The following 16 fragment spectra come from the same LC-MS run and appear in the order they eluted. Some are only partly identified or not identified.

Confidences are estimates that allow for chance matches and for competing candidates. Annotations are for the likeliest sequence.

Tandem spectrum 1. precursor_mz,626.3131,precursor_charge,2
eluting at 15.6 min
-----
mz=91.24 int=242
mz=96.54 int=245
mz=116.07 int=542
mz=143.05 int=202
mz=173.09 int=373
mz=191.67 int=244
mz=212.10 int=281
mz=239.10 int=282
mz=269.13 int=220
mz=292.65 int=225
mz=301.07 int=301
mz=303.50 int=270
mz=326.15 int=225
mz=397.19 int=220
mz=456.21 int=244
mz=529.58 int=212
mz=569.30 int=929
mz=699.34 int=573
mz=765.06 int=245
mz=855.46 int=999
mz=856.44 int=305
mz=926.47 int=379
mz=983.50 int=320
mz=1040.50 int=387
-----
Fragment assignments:
m/z 116.07: y1 +P
m/z 173.09: y2 +G
m/z 699.34: y9
m/z 926.47: y12 +AGV
m/z 983.50: y13 +G
m/z 1040.50: y14 +G
m/z 569.30: y15²⁺ +P
m/z 212.10: b3 +GGP
m/z 269.13: b4 +G
m/z 326.15: b5 +G
m/z 397.19: b6 +A
Top candidate: GGPGGAGVARGGAGGGP
Confidence: 0.99
Other contenders: none
PTMs: none
Mass error: +0.0 ppm
Intensity explained: 53%
Source protein: Neurogranin (NRGN, Q92686)
Organism: Homo sapiens
Measured neutral mass: 1250.612 Da

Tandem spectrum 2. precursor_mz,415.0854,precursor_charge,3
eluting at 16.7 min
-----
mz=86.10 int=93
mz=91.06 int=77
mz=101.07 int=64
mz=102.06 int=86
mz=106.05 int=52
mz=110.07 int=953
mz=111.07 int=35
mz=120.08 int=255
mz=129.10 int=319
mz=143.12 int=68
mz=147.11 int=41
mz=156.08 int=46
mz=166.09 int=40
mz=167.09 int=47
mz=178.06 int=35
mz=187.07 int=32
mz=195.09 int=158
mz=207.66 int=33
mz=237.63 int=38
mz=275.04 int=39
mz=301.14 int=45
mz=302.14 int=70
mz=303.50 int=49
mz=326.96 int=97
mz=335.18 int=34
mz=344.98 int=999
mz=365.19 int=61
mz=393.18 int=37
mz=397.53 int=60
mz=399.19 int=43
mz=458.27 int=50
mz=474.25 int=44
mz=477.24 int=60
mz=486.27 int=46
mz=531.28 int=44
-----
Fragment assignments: no ion series assigned
Top candidate: no peptide assigned
Measured neutral mass: 1242.234 Da

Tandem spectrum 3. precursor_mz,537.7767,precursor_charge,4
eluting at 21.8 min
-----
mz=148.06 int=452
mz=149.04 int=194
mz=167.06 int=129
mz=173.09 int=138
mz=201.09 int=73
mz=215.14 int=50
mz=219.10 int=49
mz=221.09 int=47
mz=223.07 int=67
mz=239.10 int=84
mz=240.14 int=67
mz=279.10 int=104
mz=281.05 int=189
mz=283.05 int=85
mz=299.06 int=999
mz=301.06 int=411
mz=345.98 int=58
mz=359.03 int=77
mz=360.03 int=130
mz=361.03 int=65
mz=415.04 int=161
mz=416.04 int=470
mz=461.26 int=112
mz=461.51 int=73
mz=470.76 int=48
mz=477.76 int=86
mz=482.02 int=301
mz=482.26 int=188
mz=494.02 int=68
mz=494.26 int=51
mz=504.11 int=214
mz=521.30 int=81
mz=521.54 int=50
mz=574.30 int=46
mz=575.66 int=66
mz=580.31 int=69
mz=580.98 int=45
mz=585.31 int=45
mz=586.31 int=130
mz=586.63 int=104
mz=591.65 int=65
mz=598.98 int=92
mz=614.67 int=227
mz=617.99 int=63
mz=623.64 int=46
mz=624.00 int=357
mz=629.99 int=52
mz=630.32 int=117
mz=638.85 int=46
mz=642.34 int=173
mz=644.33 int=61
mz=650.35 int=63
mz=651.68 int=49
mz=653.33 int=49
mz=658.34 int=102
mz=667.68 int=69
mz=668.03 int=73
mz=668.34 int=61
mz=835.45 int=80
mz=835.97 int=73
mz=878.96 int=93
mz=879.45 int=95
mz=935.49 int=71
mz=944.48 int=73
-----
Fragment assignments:
m/z 148.06: y1 +E
m/z 279.10: y2 +M
m/z 653.33: y10²⁺
m/z 201.09: b2 +AE
m/z 586.31: b5 +KEK
m/z 878.96: b14²⁺
m/z 935.49: b15²⁺ +L
m/z 624.00: b15³⁺
m/z 667.68: b16³⁺ +M
m/z 173.09: a2
Top candidate: AEKEKEKIEREKEELME
Confidence: 0.90
Other contenders: none
PTMs: none
Mass error: -0.1 ppm
Intensity explained: 19%
Source protein: Moesin (MSN, P26038)
Organism: Homo sapiens
Measured neutral mass: 2147.078 Da

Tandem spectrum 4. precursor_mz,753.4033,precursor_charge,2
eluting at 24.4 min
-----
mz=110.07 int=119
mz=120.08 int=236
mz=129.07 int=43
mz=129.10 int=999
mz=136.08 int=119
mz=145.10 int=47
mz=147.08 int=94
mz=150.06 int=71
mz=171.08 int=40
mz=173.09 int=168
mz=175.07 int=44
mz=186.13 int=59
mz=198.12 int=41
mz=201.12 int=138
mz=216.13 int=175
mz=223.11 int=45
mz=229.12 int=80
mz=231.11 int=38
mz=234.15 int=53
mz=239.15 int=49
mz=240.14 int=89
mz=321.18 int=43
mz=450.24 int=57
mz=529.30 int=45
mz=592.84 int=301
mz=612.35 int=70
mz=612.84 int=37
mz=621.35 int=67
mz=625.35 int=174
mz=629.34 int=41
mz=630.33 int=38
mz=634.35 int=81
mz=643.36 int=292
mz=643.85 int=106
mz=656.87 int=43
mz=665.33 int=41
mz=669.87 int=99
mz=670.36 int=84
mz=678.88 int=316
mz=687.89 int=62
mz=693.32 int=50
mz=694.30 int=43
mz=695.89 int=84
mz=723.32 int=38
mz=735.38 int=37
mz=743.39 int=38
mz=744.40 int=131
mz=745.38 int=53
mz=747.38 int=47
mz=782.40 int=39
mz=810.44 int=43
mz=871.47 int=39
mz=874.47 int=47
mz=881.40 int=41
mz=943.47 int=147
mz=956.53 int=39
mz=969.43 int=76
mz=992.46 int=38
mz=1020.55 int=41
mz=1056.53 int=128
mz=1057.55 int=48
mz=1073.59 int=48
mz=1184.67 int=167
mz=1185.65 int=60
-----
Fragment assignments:
m/z 150.06: y1 +M
m/z 450.24: y4 +KTA
m/z 1020.55: y9
m/z 695.89: y12²⁺ +LEK
m/z 229.12: b2 +DL
m/z 743.39: b6
m/z 943.47: b8 +AE
m/z 1184.67: b10 +LK
m/z 592.84: b10²⁺
m/z 643.36: b11²⁺ +T
m/z 678.88: b12²⁺ +A
m/z 745.38: y7-H2O
m/z 634.35: b11-H2O²⁺
m/z 669.87: b12-H2O²⁺
m/z 670.36: b12-NH3²⁺
m/z 201.12: a2
m/z 744.40: prec-H2O²⁺
Top candidate: DLEKTRAELKTAM
Confidence: 0.99
Other contenders: none
PTMs: none
Mass error: +0.1 ppm
Intensity explained: 35%
Source protein: Moesin (MSN, P26038)
Organism: Homo sapiens
Measured neutral mass: 1504.792 Da

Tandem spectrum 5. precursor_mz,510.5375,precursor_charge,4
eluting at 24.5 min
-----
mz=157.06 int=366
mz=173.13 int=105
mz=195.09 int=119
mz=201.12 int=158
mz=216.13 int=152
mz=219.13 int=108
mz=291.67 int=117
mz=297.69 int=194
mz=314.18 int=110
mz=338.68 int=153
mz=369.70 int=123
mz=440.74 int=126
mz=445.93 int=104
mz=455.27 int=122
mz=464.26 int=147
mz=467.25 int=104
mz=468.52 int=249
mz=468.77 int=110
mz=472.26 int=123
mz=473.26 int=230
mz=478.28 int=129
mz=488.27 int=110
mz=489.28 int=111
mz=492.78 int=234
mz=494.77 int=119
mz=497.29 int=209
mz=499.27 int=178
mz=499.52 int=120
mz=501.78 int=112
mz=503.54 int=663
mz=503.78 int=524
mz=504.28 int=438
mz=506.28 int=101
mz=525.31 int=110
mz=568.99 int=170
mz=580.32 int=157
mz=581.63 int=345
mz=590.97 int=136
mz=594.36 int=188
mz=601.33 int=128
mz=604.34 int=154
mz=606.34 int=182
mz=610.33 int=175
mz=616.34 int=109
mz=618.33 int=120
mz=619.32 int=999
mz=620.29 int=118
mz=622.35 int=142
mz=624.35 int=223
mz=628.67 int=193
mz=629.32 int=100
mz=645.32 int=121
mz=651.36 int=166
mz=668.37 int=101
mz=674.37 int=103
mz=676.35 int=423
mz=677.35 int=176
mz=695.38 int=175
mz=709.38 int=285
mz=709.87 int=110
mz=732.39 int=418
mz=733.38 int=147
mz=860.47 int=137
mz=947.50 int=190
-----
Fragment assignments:
m/z 504.28: y4
m/z 732.39: y6 +ID
m/z 860.47: y7 +K
m/z 947.50: y8 +S
m/z 651.36: y12²⁺
m/z 610.33: b6
m/z 369.70: b7²⁺ +Q
m/z 440.74: b9²⁺ +AA
m/z 455.27: b5-H2O
m/z 488.27: b10-H2O²⁺
m/z 506.28: prec-NH3⁴⁺
Top candidate: GVKSTHQAAIVSKIDSRLE
Confidence: 0.90
Other contenders: none
PTMs: none
Mass error: +1.9 ppm
Intensity explained: 17%
Source protein: Caldesmon (CALD1, Q05682)
Organism: Homo sapiens
Measured neutral mass: 2038.121 Da

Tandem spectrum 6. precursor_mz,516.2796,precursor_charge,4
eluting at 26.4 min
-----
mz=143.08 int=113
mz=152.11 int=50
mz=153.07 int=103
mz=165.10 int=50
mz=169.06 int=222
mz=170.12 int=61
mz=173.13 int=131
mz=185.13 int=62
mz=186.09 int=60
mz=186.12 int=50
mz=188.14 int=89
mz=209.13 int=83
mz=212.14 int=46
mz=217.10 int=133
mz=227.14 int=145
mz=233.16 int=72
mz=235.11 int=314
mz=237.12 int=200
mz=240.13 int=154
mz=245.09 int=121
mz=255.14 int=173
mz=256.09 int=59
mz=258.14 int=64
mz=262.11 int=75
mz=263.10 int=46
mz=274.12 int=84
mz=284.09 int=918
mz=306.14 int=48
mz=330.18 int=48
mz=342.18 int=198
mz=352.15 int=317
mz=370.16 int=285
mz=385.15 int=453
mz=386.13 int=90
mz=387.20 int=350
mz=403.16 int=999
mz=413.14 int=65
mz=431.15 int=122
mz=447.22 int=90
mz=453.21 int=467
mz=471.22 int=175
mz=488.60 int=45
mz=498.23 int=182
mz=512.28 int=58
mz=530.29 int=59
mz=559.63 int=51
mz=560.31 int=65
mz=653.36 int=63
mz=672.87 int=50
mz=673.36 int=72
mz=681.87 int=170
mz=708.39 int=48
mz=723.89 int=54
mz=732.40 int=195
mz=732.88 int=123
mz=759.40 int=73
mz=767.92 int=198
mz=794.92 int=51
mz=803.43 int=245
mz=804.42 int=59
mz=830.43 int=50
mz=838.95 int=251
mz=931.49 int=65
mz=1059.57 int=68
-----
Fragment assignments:
m/z 262.11: y2 +NE
m/z 447.22: y4 +GK
m/z 560.31: y5 +L
m/z 931.49: y8 +KDQ
m/z 1059.57: y9 +K
m/z 530.29: y9²⁺
m/z 653.36: y11²⁺ +FV
m/z 681.87: y12²⁺ +G
m/z 732.40: y13²⁺ +T
m/z 488.60: y13³⁺
m/z 767.92: y14²⁺ +A
m/z 512.28: y14³⁺
m/z 803.43: y15²⁺ +A
m/z 838.95: y16²⁺ +A
m/z 559.63: y16³⁺
m/z 186.09: b3 +GAG
m/z 672.87: y12-H2O²⁺
m/z 673.36: y12-NH3²⁺
m/z 723.89: y13-NH3²⁺
m/z 759.40: y14-NH3²⁺
m/z 794.92: y15-NH3²⁺
m/z 830.43: y16-NH3²⁺
m/z 240.13: internal GSI-H2O
m/z 258.14: internal GSI
m/z 306.14: internal TGF
Top candidate: GAGSIAAATGFVKKDQLGKNE
Confidence: 0.99
Other contenders: none
PTMs: none
Mass error: +1.9 ppm
Intensity explained: 25%
Source protein: Alpha-synuclein (SNCA, P37840)
Organism: Homo sapiens
Measured neutral mass: 2061.089 Da

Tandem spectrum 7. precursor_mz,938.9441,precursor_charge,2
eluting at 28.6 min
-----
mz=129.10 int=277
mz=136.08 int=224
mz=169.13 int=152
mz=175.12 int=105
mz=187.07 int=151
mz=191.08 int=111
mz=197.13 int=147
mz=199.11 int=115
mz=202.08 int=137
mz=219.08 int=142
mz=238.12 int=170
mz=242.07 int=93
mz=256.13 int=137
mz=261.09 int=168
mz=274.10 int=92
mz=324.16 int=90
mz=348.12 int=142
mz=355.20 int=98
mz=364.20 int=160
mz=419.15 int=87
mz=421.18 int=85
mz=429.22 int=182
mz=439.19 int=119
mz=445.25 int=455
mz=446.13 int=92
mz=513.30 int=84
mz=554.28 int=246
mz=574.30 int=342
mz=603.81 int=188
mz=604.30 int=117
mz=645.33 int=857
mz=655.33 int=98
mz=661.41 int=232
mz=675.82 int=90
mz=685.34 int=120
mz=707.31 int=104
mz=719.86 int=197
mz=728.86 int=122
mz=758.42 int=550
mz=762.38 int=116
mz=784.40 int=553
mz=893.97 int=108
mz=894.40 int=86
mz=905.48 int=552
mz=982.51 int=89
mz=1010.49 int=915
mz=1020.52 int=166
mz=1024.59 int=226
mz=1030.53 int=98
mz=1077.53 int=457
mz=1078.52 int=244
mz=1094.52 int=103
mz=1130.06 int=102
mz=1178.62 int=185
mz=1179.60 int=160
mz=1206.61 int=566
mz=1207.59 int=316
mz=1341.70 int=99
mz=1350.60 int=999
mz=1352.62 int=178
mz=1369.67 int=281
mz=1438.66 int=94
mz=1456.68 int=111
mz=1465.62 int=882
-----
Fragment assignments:
m/z 421.18: y4
m/z 784.40: b8
m/z 1010.49: b10 +PE
m/z 554.28: b11²⁺ +P
m/z 1206.61: b12 +V
m/z 603.81: b12²⁺
m/z 1369.67: b13 +Y
m/z 685.34: b13²⁺
m/z 728.86: b14²⁺ +S
m/z 719.86: b14-H2O²⁺
m/z 1178.62: a12
m/z 324.16: internal PEP
m/z 348.12: internal SME
m/z 707.31: internal PVYSME
m/z 136.08: immonium Y
Top candidate: RGPVSGTEPEPVYSMEAA
Confidence: 0.90
Other contenders: none
PTMs: none
Mass error: +3.4 ppm
Intensity explained: 27%
Source protein: Src substrate cortactin (CTTN, Q14247)
Organism: Homo sapiens
Measured neutral mass: 1875.874 Da

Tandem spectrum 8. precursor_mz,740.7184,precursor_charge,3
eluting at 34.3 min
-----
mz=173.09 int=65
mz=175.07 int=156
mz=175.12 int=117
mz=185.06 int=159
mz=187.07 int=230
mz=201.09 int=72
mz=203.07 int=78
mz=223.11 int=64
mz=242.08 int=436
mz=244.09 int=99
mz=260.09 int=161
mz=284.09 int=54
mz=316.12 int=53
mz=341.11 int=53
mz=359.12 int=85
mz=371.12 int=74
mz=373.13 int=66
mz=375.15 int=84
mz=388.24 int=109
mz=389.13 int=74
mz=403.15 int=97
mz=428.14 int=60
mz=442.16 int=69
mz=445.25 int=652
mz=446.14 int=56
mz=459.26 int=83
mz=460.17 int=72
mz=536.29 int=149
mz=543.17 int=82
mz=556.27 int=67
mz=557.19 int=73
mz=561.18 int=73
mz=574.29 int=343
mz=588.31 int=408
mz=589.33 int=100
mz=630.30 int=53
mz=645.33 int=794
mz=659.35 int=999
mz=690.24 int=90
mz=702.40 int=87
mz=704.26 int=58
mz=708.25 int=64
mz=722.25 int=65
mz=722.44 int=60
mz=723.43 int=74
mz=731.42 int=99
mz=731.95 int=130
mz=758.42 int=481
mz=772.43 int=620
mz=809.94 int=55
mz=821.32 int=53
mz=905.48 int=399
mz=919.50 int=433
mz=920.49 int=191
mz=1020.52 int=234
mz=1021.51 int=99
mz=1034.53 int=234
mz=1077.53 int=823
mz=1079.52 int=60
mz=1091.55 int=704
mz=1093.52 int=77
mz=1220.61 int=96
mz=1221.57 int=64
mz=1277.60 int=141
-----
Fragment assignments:
m/z 388.24: y4
m/z 459.26: y5 +A
m/z 588.31: y6 +E
m/z 645.33: y7 +G
m/z 758.42: y8 +L
m/z 536.29: y11²⁺ +KNA
m/z 445.25: b4
m/z 1021.51: b9
Top candidate: TVPFDFGEKQKNALGEAARAA
Confidence: 0.90
Other contenders: none
PTMs: none
Mass error: -0.0 ppm
Intensity explained: 23%
Source protein: Heat shock 70 kDa protein 14 (HSPA14, Q0VDF9)
Organism: Homo sapiens
Measured neutral mass: 2219.133 Da

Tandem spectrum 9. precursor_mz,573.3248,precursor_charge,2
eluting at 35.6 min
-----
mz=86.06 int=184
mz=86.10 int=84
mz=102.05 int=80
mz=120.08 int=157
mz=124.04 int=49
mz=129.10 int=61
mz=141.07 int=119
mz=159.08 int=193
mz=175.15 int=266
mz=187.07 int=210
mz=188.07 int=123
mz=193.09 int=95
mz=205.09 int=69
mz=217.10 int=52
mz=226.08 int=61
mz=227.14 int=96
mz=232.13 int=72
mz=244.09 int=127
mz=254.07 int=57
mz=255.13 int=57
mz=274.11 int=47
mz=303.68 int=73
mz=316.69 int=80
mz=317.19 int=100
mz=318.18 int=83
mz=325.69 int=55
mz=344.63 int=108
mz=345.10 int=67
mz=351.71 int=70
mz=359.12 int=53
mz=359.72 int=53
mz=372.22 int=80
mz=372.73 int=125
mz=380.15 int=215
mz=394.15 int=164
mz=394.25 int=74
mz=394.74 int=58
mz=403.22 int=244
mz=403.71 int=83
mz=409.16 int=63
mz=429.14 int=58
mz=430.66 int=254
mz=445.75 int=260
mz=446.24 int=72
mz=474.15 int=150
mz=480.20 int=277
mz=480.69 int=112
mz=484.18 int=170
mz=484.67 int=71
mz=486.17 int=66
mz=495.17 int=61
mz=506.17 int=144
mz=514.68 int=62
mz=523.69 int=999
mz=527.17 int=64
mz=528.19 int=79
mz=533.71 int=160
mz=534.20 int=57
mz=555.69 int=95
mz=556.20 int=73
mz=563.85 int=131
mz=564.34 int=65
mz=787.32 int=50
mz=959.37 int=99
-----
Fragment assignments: no ion series assigned
Top candidate: unknown
Measured neutral mass: 1144.635 Da

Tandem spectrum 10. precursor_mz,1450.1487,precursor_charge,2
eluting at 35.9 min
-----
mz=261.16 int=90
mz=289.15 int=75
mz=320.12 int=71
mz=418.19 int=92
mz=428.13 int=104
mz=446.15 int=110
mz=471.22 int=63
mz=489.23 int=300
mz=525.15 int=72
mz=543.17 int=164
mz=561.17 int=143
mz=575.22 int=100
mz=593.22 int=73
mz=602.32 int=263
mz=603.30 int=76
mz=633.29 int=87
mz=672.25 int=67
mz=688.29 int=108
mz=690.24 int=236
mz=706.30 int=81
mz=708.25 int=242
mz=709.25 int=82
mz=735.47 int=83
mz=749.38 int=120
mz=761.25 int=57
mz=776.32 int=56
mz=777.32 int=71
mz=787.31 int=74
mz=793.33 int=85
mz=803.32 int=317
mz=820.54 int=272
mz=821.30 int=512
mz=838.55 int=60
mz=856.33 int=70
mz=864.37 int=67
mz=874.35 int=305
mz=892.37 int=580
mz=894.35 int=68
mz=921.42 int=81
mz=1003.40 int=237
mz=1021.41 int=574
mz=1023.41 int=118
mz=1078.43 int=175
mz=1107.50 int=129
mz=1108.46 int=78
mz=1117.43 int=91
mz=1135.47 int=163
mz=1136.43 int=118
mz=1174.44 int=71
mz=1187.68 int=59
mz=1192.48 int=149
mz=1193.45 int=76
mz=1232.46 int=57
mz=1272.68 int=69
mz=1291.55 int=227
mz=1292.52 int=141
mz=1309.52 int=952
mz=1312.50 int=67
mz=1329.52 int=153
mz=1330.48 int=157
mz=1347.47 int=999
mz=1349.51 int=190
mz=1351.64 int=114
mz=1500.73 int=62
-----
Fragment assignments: no ion series assigned
Top candidate: unknown
Measured neutral mass: 2898.283 Da

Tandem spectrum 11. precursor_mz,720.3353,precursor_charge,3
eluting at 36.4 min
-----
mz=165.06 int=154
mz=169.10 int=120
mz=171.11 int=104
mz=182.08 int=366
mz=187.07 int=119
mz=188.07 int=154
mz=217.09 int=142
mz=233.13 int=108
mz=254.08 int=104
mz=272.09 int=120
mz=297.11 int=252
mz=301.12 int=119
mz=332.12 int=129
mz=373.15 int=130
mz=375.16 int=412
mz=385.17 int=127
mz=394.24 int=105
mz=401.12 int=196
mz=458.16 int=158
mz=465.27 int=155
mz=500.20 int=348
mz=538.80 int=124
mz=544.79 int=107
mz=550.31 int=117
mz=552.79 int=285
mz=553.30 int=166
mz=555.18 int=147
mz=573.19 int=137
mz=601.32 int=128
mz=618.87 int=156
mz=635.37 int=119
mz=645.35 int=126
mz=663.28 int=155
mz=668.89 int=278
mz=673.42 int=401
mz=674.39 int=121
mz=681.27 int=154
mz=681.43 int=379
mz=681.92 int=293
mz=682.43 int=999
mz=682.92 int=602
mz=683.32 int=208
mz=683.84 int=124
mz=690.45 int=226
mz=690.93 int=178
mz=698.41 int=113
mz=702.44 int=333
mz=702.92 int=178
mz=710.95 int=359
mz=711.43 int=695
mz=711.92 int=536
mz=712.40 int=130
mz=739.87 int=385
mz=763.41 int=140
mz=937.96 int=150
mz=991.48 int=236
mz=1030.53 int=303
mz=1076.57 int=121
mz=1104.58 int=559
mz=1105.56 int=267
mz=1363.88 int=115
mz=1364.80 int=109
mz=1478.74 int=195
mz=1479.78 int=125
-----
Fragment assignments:
m/z 182.08: y1 +Y
m/z 297.11: y2 +D
m/z 681.27: y6
m/z 991.48: b8
m/z 1104.58: b9 +L
m/z 552.79: b9²⁺
m/z 601.32: b10²⁺ +P
m/z 1478.74: b12 +YN
m/z 739.87: b12²⁺
m/z 1076.57: a9
Top candidate: RVKEEGYELPYNPATDDY
Confidence: 0.90
Other contenders: none
PTMs: none
Mass error: -0.7 ppm
Intensity explained: 19%
Source protein: Docking protein 1 (DOK1, Q99704)
Organism: Homo sapiens
Measured neutral mass: 2157.984 Da

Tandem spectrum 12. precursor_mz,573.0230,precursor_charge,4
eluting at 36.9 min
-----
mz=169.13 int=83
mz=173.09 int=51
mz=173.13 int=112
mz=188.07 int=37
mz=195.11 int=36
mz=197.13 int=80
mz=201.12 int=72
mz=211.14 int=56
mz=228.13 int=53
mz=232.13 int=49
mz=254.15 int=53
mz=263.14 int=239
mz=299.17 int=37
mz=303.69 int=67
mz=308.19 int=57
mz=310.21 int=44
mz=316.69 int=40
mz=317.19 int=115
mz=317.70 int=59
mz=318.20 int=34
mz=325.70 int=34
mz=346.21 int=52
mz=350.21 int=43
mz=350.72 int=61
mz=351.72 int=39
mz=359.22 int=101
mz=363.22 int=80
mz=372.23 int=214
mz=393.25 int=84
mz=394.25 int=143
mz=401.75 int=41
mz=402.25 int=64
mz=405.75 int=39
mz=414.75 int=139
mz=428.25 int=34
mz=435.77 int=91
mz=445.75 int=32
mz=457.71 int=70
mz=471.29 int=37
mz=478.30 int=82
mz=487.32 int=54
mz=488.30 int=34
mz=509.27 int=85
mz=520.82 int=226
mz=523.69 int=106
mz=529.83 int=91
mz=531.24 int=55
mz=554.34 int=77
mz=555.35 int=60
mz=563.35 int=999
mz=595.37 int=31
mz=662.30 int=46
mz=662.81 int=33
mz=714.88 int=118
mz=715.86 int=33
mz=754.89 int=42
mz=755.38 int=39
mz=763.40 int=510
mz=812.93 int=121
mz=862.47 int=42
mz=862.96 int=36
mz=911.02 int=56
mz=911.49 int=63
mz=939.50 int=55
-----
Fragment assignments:
m/z 173.09: y2 +PG
m/z 531.24: b9²⁺
m/z 662.30: b11²⁺ +FD
Top candidate: HRHPDEAAFFDTASTGKTFPG
Confidence: 0.60
Other contenders: none
Measured neutral mass: 2288.063 Da

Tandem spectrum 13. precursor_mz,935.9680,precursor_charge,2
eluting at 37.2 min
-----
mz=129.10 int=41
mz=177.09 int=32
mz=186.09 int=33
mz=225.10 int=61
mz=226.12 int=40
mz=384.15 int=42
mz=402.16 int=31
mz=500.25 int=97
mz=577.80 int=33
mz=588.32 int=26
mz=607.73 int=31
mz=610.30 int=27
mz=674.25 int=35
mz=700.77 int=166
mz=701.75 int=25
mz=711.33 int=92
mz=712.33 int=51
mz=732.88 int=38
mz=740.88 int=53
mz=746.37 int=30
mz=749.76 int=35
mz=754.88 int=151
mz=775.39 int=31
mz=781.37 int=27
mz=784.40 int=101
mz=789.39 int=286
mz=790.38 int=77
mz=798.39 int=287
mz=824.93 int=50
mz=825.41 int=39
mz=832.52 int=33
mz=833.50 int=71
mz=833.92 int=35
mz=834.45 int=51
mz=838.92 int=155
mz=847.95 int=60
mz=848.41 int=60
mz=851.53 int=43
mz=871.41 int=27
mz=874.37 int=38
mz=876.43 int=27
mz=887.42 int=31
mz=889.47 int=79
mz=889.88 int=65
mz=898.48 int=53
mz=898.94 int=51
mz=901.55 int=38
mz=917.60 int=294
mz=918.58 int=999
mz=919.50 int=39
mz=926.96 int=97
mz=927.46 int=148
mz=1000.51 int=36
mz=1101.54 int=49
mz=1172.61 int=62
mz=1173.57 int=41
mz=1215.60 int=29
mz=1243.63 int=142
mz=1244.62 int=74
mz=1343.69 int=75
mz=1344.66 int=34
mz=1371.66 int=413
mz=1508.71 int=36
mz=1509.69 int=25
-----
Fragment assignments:
m/z 177.09: y2 +TG
m/z 500.25: y5 +HSV
m/z 871.41: y9
m/z 402.16: b4
m/z 887.42: b8
m/z 1000.51: b9 +I
m/z 1101.54: b10 +T
m/z 1172.61: b11 +A
m/z 1243.63: b12 +A
m/z 1371.66: b13 +Q
m/z 754.88: b14²⁺ +H
m/z 798.39: b15²⁺ +S
m/z 610.30: y6-H2O
m/z 833.92: y16-H2O²⁺
m/z 384.15: b4-H2O
m/z 577.80: b11-H2O²⁺
m/z 746.37: b14-NH3²⁺
m/z 789.39: b15-H2O²⁺
m/z 838.92: b16-H2O²⁺
m/z 1343.69: a13
m/z 926.96: prec-H2O²⁺
m/z 927.46: prec-NH3²⁺
Top candidate: [Acetyl]-SGQSLTDRITAAQHSVTG
Confidence: 0.99
Other contenders: none
PTMs: acetylation on the N-terminus
Mass error: +1.8 ppm
Intensity explained: 41%
Source protein: Phosphatidylinositol-binding clathrin assembly protein (PICALM, Q13492)
Organism: Homo sapiens
Measured neutral mass: 1869.921 Da

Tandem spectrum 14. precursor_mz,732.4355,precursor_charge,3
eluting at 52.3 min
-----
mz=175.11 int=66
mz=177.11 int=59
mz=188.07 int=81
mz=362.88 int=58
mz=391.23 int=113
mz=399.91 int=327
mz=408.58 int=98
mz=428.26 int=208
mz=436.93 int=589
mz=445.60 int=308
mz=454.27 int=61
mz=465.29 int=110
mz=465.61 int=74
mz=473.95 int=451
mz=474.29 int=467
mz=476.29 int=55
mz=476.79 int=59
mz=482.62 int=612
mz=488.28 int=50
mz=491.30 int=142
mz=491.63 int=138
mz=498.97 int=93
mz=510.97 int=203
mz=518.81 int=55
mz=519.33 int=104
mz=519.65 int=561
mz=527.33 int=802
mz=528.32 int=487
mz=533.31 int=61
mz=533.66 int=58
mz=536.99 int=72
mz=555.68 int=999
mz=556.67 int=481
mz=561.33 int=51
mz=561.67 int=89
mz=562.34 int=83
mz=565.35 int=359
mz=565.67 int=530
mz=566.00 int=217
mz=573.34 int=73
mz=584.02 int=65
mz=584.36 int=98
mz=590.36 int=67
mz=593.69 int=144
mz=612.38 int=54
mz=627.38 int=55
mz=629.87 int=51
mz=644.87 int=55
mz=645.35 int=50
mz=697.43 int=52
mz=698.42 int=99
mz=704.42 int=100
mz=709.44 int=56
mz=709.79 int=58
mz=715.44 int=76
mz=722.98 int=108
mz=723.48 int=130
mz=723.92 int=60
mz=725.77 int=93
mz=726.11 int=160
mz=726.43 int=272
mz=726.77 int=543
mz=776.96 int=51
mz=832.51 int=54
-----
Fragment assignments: no ion series assigned
Top candidate: no peptide assigned
Measured neutral mass: 2194.285 Da

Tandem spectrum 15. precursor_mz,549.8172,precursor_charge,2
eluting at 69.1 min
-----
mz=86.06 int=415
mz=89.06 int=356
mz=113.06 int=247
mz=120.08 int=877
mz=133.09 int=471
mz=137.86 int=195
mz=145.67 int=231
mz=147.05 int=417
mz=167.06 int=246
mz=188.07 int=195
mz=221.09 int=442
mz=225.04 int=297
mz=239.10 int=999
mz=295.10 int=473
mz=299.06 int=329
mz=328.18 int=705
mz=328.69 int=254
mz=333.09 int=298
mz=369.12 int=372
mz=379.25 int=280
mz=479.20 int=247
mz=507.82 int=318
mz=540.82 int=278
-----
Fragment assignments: no ion series assigned
Top candidate: no peptide assigned
Measured neutral mass: 1097.620 Da

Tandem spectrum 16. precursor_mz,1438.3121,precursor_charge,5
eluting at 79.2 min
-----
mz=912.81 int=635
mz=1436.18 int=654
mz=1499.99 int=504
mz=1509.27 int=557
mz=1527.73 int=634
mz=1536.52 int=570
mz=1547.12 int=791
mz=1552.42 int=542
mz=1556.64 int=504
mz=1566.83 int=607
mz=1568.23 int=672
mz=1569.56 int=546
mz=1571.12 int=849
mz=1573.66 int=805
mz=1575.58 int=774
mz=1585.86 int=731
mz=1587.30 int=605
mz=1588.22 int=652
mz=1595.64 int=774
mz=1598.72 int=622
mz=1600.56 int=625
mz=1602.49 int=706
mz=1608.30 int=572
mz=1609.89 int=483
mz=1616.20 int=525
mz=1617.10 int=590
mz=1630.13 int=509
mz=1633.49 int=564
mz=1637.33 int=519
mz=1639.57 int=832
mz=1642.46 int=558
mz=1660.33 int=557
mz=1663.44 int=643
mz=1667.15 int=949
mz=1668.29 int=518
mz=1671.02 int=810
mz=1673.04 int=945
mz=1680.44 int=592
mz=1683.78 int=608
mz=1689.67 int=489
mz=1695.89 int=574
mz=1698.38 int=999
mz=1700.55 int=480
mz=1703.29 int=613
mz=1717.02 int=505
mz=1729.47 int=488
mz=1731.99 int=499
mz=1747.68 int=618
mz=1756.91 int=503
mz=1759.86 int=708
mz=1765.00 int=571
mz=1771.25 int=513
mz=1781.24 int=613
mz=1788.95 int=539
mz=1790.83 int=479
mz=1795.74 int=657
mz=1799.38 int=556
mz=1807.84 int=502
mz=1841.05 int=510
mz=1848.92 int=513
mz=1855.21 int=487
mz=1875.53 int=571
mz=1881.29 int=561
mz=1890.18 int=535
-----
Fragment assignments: no ion series assigned
Top candidate: no peptide assigned
Measured neutral mass: 7186.524 Da

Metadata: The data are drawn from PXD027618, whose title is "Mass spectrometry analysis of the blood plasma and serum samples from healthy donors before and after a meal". Sampled organism(s): Homo sapiens. Healthy donors gave serum before a meal and 3, 5, 7 and 9 h after a meal to follow how microbiota-derived (non-human) peptides in the bloodstream change over time after food intake. Serum peptidomes were searched against a combined human and human-microbiota protein database. The peptides under study were measured in the absence of a protease digestion step. Tandem mass spectra were obtained on Q Exactive HF.